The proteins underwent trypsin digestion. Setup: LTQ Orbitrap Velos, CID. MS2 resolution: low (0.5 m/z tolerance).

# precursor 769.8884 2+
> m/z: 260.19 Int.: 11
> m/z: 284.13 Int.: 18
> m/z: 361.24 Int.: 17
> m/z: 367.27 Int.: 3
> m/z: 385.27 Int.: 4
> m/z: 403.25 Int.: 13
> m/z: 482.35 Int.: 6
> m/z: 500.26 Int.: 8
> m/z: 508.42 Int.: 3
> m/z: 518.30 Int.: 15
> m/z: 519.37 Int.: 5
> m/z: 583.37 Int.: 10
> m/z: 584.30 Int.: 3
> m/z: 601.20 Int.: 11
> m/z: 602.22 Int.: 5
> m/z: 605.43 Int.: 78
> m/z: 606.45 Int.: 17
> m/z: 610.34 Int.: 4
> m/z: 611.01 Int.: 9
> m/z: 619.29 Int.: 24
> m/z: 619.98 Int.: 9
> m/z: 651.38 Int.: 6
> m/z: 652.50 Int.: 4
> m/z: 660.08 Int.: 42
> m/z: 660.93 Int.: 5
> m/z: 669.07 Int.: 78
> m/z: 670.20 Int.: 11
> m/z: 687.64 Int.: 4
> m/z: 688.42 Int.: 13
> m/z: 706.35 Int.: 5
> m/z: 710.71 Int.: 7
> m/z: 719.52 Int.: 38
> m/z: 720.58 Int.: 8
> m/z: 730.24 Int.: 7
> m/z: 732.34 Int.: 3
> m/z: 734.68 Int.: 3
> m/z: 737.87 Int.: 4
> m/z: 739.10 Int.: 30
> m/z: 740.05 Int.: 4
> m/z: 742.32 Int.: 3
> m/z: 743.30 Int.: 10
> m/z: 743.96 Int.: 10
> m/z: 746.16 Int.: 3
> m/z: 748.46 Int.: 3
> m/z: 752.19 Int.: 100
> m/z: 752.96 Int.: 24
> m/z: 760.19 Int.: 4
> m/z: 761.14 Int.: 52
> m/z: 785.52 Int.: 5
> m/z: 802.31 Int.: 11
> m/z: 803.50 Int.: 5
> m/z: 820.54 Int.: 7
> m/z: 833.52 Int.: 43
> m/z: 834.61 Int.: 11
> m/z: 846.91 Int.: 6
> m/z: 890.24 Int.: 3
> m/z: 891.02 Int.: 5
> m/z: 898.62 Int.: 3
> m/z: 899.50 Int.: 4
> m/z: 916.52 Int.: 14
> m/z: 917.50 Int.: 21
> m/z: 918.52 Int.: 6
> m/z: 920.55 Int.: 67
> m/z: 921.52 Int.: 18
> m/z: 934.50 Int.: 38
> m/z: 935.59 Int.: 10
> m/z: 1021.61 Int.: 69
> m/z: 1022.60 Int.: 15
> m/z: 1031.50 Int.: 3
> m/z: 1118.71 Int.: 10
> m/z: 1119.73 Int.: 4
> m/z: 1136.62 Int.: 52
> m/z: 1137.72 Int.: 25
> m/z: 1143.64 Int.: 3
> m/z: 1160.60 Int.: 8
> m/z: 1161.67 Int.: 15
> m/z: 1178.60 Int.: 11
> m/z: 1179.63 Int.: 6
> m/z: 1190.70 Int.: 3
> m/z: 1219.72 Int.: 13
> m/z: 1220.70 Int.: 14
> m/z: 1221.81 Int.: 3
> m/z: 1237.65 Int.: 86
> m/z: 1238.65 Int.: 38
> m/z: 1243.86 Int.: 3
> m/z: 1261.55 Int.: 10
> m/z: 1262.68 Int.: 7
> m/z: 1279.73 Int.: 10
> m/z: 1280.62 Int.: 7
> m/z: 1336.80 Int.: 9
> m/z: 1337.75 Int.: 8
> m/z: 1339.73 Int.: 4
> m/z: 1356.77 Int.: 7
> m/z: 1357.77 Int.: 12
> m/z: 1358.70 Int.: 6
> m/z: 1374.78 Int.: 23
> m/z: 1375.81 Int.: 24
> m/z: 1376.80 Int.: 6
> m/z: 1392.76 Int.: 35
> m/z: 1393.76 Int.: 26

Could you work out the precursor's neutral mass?
1537.762 Da, where the mass equals 2 times (m/z − 1.00728).

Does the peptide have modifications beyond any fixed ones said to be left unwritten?
Nope.

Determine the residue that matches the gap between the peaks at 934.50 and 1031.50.
The interval measures 97.00 and matches proline (P), residue mass 97.05.

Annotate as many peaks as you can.
260.19: y2 +IK
361.24: y3 +T
508.42: y4 +F
605.43: y5 +P
719.52: y6 +N
833.52: y7 +N
920.55: y8 +S
1021.61: y9 +T
1136.62: y10 +D
1237.65: y11 +T
1336.80: y12 +V
669.07: y12^2
403.25: b4
518.30: b5 +D
619.29: b6 +T
706.35: b7 +S
820.54: b8 +N
934.50: b9 +N
1031.50: b10 +P
1178.60: b11 +F
1279.73: b12 +T
1392.76: b13 +I
1219.72: y11-H2O
1220.70: y11-NH3
660.08: y12-H2O^2
284.13: b3-H2O
385.27: b4-H2O
500.26: b5-H2O
688.42: b7-H2O
916.52: b9-H2O
917.50: b9-NH3
1160.60: b11-H2O
1161.67: b11-NH3
1261.55: b12-H2O
1374.78: b13-H2O
761.14: parent-H2O^2
519.37: b5 13C
606.45: y5 13C
720.58: y6 13C
834.61: y7 13C
918.52: b9-NH3 13C
921.52: y8 13C
935.59: b9 13C
1022.60: y9 13C
1137.72: y10 13C
1179.63: b11 13C
1221.81: y11-NH3 13C
1238.65: y11 13C
1280.62: b12 13C
1337.75: y12 13C
1393.76: b13 13C

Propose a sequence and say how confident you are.
TTVTDTSNNPFTIK, probability 0.99

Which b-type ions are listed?
b4, b5, b6, b7, b8, b9, b10, b11, b12 and b13.

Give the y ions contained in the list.
y2, y3, y4, y5, y6, y7, y8, y9, y10, y11 and y12.

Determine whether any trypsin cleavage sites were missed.
It has none.